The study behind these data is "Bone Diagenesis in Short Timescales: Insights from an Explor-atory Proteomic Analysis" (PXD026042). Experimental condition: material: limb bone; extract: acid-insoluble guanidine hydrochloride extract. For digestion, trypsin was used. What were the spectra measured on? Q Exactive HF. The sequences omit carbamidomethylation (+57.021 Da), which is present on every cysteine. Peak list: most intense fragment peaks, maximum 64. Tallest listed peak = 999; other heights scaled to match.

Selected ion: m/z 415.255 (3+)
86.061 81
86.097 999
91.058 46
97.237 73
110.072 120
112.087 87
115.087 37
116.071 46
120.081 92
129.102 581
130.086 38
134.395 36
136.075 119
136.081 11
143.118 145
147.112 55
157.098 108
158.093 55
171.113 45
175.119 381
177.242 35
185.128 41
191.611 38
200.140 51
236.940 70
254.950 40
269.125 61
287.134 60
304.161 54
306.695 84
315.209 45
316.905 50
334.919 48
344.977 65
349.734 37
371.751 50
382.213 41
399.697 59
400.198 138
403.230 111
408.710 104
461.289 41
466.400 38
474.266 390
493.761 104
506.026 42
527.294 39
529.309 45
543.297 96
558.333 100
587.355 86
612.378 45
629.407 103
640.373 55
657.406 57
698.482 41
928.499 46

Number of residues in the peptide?
Number of residues: 11.

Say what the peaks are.
mz,ion
175.119,y1
304.161,y2
403.230,y3
474.266,y4
587.355,y5
558.333,y10^2
657.406,b6
158.093,y1-NH3
287.134,y2-NH3
527.294,b5-NH3
640.373,b6-NH3
629.407,a6
143.118,AV-CO internal
171.113,AV internal
185.128,LA internal
86.097,immonium L/I
112.087,immonium R-NH3

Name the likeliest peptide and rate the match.
KTRGTLLAVER
Probability: 0.99

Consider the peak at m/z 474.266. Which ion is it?
m/z 474.266 is labelled y4, which refers to the last 4 residues (AVER), charge 1+.

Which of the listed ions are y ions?
y1, y2, y3, y4, y5 and y10.

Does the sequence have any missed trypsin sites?
n = 2; after K1 and R3.

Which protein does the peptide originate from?
Thrombospondin-1 (Thbs1, A0A0G2JV24, Rattus norvegicus), residues 99 to 109.